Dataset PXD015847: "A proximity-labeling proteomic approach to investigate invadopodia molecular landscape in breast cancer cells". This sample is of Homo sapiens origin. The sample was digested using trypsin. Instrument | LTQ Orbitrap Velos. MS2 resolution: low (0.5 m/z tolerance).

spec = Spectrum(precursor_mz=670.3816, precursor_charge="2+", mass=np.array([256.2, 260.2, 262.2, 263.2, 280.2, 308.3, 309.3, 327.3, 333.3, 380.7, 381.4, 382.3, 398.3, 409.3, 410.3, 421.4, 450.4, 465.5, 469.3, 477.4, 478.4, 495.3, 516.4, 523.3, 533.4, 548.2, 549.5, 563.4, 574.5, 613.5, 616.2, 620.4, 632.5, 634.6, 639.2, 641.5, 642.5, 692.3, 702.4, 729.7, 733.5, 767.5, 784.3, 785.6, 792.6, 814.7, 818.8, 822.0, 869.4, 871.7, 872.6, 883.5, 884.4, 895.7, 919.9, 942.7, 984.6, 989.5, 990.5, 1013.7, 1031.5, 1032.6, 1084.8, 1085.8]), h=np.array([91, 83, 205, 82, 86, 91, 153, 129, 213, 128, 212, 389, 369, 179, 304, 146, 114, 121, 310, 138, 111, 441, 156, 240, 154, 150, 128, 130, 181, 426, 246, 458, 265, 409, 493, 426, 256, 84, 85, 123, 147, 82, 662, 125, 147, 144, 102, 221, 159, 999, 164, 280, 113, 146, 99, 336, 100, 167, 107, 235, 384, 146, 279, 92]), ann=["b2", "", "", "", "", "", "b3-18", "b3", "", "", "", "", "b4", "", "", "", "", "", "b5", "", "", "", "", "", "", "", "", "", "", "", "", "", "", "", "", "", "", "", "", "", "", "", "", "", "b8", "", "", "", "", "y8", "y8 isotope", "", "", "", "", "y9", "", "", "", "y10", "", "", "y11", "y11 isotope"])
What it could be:
- [+57.0215]-PTAAAPIISSVQK | 0.35